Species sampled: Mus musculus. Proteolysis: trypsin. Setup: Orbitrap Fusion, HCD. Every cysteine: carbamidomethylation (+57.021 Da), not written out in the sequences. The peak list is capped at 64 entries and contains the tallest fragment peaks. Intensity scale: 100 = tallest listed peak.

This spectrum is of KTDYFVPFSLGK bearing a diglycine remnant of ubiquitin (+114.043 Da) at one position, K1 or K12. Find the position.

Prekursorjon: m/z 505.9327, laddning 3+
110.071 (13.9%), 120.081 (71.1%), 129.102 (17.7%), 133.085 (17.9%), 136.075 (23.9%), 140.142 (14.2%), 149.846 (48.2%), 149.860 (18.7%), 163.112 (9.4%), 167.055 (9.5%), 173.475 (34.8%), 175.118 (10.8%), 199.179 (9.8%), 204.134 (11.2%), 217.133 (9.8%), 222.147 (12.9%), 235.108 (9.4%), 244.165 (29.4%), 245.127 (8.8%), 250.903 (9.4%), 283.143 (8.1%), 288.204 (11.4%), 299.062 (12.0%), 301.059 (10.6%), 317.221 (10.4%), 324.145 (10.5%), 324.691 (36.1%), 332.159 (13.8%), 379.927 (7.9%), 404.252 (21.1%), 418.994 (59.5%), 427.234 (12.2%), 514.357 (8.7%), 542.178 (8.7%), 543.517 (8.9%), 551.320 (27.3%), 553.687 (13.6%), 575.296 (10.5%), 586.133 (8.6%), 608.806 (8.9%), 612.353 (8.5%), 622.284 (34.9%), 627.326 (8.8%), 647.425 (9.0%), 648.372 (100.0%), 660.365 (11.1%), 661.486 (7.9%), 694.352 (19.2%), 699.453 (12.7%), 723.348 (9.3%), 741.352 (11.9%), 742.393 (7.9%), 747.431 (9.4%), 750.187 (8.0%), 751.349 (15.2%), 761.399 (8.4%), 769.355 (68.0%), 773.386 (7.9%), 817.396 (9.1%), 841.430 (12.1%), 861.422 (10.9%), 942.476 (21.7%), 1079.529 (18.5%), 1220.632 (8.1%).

It sits on K1: K[GG]TDYFVPFSLGK. K1, not K12, is consistent with y6 2+ at 324.691, y6 at 648.372 and b5 at 769.355.

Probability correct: 0.99
Peak identities: 648.37 -> y6 | 120.08 -> F immonium | 769.36 -> b5 | 324.69 -> y6 2+ | 622.28 -> b4 | 551.32 -> y5 | 136.08 -> Y immonium | 404.25 -> y4 | 129.10 -> y1-H2O | 751.35 -> b5-H2O | 332.16 -> internal PFS | 204.13 -> y2 | 317.22 -> y3 | 747.43 -> y7